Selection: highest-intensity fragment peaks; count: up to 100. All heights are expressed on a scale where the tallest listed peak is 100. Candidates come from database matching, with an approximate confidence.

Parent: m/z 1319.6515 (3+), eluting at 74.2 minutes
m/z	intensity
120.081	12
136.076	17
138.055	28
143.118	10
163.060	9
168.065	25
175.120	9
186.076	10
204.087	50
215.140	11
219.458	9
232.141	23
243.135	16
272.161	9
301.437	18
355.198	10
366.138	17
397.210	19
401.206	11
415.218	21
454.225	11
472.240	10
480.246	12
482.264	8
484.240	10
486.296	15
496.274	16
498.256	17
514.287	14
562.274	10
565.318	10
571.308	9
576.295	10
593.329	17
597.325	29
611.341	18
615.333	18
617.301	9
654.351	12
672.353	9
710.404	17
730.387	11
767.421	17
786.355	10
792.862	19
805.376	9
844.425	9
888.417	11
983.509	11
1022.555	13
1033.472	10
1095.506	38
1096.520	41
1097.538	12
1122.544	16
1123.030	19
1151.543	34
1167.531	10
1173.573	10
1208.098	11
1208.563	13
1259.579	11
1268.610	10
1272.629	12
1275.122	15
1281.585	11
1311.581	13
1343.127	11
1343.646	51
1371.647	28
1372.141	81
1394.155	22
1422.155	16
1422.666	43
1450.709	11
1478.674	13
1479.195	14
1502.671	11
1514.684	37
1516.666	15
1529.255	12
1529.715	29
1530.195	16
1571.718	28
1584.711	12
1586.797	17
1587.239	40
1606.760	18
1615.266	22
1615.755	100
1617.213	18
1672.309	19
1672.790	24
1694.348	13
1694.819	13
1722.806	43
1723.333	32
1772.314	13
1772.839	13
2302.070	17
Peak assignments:
- y1+ +R, 175.120
- y2+ +G, 232.141
- y5+ +TGW, 576.295
- y9+, 1095.506
- y13+, 1571.718
- y13++, 786.355
- y24++, 1371.647
- y25++ +T, 1422.155
- y27++ +TI, 1529.255
- y29++ +GD, 1615.266
- b2+ +LE, 243.135
- b4+ +TA, 415.218
- b5+ +V, 514.287
- b6+ +T, 615.333
- y29-NH3++, 1606.760
- b4-H2O+, 397.210
- b5-H2O+, 496.274
- b6-H2O+, 597.325
- b7-H2O+, 710.404
- b8-H2O+, 767.421
- b10-H2O+, 983.509
- a2+, 215.140
- a5+, 486.296
- internal-TAV, 272.161
- internal-ETAV, 401.206
- Y immonium, 136.076
- y24++ iso1, 1372.141
- y25++ iso1, 1422.666
First choice: LETAVTIGDTITPAC[+57.0215]LPEAGYVLPH[+57.0215]NAPC[+57.0215]YVTGWGR - very weak, 25%; else other - moderate, 75%
Measured neutral mass: 3955.933 Da

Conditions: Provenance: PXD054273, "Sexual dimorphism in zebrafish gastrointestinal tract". Derived from Danio rerio. GI tract homogenized in 1% SDS with sonication; proteins run ~2 cm into 12% SDS-PAGE, in-gel reduction, alkylation and trypsin digestion; peptides extracted with formic acid/acetonitrile; label-free LC-MS/MS on Q Exactive HF. Sample conditions: material: gastrointestinal tract. Peptides were generated by digestion with trypsin. Mass spectrometer Q Exactive HF, fragmentation HCD.